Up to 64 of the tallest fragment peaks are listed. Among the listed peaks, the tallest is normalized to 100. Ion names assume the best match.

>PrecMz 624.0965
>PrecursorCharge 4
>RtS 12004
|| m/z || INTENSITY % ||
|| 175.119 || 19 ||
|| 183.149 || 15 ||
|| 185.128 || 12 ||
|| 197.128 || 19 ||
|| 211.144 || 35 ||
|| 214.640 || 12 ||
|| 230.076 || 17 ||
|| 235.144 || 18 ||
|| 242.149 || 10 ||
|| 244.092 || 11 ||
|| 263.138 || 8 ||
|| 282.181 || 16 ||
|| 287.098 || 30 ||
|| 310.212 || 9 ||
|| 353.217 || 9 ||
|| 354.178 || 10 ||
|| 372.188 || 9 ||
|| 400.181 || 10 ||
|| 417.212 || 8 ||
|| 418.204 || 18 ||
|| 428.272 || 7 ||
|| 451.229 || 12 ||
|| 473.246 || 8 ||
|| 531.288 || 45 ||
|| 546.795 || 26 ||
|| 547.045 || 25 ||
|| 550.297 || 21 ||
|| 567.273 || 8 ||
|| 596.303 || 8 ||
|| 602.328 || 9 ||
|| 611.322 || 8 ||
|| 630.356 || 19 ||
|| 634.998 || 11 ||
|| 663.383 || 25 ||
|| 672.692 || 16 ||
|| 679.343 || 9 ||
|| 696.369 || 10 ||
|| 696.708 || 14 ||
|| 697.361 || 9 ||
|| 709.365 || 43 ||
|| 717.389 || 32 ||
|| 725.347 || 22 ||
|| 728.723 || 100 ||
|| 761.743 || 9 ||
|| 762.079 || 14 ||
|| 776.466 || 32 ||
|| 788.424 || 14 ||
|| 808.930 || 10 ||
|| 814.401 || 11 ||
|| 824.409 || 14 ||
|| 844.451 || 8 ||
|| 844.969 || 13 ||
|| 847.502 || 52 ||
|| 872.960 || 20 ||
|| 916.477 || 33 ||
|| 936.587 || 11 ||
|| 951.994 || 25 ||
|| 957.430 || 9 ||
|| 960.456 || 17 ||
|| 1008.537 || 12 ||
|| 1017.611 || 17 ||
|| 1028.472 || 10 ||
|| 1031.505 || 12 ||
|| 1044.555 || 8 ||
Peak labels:
175.12  y1 +R
428.27  y3 +RP
214.64  y3++
709.37  y12++
473.25  y12+++
808.93  y14++ +AK
844.45  y15++ +A
872.96  y16++ +G
916.48  y17++ +S
611.32  y17+++
951.99  y18++ +A
635.00  y18+++
1008.54  y19++ +L
672.69  y19+++
696.37  y20+++ +A
728.72  y21+++ +P
546.80  y21++++
761.74  y22+++ +V
211.14  b2 +IP
310.21  b3 +V
183.15  a2
282.18  internal-PAL
353.22  internal-PALA
547.05  y21++++ 13C
696.71  y20+++ 13C
762.08  y22+++ 13C
Suggested sequence: IPVPALASGAAKPGELMAYLDRPR (almost certain, 99%)
Modified residues: none
Formula: C112H185N31O31S
Calculated mass: 2492.3573 Da
Cleavages seen: 12 of 23
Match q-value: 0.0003
Order not fixed by the main ion series: I1-P2, A11-K12, P13-D21, R22-P23

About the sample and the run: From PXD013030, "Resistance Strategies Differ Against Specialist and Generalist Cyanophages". enzyme=trypsin. MS2 spectra: HCD, acquired on Q Exactive.